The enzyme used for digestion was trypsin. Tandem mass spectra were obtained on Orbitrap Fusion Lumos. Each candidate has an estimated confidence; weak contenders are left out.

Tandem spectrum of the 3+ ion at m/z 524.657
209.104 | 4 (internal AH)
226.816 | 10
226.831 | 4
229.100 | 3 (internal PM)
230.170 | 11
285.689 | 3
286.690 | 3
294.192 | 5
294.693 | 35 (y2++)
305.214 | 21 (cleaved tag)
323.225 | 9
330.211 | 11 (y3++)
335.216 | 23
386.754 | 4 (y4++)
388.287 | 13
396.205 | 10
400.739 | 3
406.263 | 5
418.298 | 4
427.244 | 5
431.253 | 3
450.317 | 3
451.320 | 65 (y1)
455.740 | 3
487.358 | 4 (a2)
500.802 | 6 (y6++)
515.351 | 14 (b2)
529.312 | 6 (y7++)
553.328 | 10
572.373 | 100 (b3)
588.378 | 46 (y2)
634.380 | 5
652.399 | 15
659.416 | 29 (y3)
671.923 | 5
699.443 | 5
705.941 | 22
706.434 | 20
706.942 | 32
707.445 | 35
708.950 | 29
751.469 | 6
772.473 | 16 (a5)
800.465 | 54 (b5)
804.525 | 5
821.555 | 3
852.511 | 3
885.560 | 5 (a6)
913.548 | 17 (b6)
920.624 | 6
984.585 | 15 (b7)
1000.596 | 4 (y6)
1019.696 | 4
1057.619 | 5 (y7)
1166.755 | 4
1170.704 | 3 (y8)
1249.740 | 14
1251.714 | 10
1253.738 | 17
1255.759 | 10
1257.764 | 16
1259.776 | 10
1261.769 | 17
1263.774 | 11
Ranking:
- [TMTpro]-PLGPMLAHK[TMTpro] | near certain, 99%
Elemental formula: C60[13C]14H124N14[15N]4O16S
Matched intensity: 52%
Bond coverage: 7 of 8
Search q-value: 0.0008
Measured neutral mass: 1570.949 Da
Order taken from the database: P4-M5